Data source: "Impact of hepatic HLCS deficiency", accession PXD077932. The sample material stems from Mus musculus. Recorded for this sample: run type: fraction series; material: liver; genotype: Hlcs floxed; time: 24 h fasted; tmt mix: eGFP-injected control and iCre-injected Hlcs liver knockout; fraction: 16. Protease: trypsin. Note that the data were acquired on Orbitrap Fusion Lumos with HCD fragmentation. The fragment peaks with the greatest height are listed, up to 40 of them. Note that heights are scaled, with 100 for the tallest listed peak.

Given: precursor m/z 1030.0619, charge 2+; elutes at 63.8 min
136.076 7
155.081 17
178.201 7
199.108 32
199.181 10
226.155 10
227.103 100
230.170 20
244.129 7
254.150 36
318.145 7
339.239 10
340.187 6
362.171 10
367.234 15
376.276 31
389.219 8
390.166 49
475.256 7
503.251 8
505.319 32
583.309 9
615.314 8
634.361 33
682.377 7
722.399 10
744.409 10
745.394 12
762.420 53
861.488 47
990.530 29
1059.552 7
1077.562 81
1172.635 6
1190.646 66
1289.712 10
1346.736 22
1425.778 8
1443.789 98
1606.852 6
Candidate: LLPEYPGVLSEVQEEK[TMT6plex], probability 0.99
PTMs: a TMT 6/10/11-plex tag on K16
Explained intensity: 91%
Cleavages seen: 12 of 15
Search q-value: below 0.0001
Protein: Dihydrofolate reductase (Dhfr, P00375)
Residues: 159-174
Precursor neutral mass: 2058.109 Da
Order not fixed by the main ion series: L1-E4
Identified fragments: immonium Y 136.076, PG internal 155.081, PE-CO internal 199.108, a(2) 199.181, PE internal 227.103, tag ion 230.170, PGV internal 254.150, YPG internal 318.145, LPE internal 340.187, PGVL internal 367.234, y(1) 376.276, PEY internal 390.166, LPEY internal 503.251, y(2) 505.319, PGVLSE internal 583.309, y(3) 634.361, y(11) 2+ 722.399, y(4)-H2O 744.409, y(4)-NH3 745.394, y(4) 762.420, y(5) 861.488, y(6) 990.530, y(7)-H2O 1059.552, y(7) 1077.562, y(8)-H2O 1172.635, y(8) 1190.646, y(9) 1289.712, y(10) 1346.736, y(11) 1443.789, y(12) 1606.852